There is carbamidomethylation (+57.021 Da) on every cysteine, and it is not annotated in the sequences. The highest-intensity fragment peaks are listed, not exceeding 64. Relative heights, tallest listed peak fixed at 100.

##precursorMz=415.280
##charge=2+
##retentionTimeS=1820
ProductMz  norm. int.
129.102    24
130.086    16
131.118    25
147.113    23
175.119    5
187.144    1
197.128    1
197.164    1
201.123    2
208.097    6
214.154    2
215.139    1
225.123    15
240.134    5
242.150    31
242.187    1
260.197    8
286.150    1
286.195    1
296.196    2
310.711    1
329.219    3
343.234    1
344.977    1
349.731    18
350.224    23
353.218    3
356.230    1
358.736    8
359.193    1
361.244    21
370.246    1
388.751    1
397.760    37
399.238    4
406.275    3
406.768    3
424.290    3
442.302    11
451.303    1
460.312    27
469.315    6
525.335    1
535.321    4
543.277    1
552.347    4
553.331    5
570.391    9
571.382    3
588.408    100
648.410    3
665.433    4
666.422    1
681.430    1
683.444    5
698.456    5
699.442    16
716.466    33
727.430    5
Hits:
1. LQKVTLK	0.99
PTMs: none
Calculated mass: 828.5433 Da
Measured neutral mass: 828.545 Da
Peaks accounted for: 147.113 [y1]; 260.197 [y2]; 361.244 [y3]; 460.312 [y4]; 588.408 [y5]; 716.466 [y6]; 358.736 [y6^2+]; 242.150 [b2]; 370.246 [b3]; 469.315 [b4]; 683.444 [b6]; 129.102 [y1-H2O]; 130.086 [y1-NH3]; 242.187 [y2-H2O]; 343.234 [y3-H2O]; 442.302 [y4-H2O]; 570.391 [y5-H2O]; 571.382 [y5-NH3]; 286.195 [y5-NH3^2+]; 698.456 [y6-H2O]; 699.442 [y6-NH3]; 349.731 [y6-H2O^2+]; 350.224 [y6-NH3^2+]; 225.123 [b2-NH3]; 353.218 [b3-NH3]; 451.303 [b4-H2O]; 552.347 [b5-H2O]; 553.331 [b5-NH3]; 665.433 [b6-H2O]; 666.422 [b6-NH3]; 214.154 [a2]; 406.275 [prec-H2O^2+]; 406.768 [prec-NH3^2+]; 187.144 [TL-CO internal]; 197.128 [TL-H2O internal]; 201.123 [VT internal]; 215.139 [TL internal]; 329.219 [KVT internal]; 356.230 [QKV internal]

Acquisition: Organism(s): Homo sapiens. Digestion protease: trypsin. The spectra were recorded with HCD fragmentation.